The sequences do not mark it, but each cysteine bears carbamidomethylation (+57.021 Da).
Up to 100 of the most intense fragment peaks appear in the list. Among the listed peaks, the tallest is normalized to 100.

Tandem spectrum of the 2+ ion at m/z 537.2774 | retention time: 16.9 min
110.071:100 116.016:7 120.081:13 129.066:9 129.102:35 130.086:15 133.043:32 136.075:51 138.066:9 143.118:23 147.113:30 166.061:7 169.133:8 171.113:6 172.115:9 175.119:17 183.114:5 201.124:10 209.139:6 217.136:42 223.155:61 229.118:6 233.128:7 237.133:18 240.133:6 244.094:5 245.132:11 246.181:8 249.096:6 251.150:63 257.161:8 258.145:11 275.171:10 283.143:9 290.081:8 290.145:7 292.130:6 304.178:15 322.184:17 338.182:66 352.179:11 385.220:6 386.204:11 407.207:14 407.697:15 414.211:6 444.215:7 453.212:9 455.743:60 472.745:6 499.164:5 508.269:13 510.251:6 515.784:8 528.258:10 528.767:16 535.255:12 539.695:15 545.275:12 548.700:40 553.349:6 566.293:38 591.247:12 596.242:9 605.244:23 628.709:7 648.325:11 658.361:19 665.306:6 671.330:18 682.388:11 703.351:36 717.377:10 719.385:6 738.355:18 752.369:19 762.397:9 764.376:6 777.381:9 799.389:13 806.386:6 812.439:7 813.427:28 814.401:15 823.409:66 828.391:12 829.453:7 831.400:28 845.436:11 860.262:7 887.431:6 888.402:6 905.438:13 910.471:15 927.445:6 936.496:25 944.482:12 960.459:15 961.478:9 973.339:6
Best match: HIYNRDQK
ID confidence: 98%
PTMs: none
Monoisotopic mass: 1072.5414 Da
Share of listed intensity explained: 33%
Cleavages seen: 6 of 7
Source protein: SMC5-SMC6 complex localization factor protein 1 (SLF1, Q9BQI6)
Protein positions: 338-345
Species: Homo sapiens
Observed mass: 1072.540 Da
Order not fixed by the main ion series: R5-D6
Fragment assignments: y1+ at 147.113 | y2+ at 275.171 | y6+ at 823.409 | y7+ at 936.496 | b2+ at 251.150 | b3+ at 414.211 | b4+ at 528.258 | b6+ at 799.389 | b7+ at 927.445 | y1-H2O+ at 129.102 | y1-NH3+ at 130.086 | y2-H2O+ at 257.161 | y2-NH3+ at 258.145 | y6-NH3+ at 806.386 | b4-H2O+ at 510.251 | a2+ at 223.155 | precursor-NH3++ at 528.767 | imm H at 110.071 | imm Y at 136.075

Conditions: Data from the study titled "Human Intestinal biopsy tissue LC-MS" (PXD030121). The sample material stems from Homo sapiens. Digested with trypsin. Acquisition details: instrument Orbitrap Exploris 480, fragmentation HCD.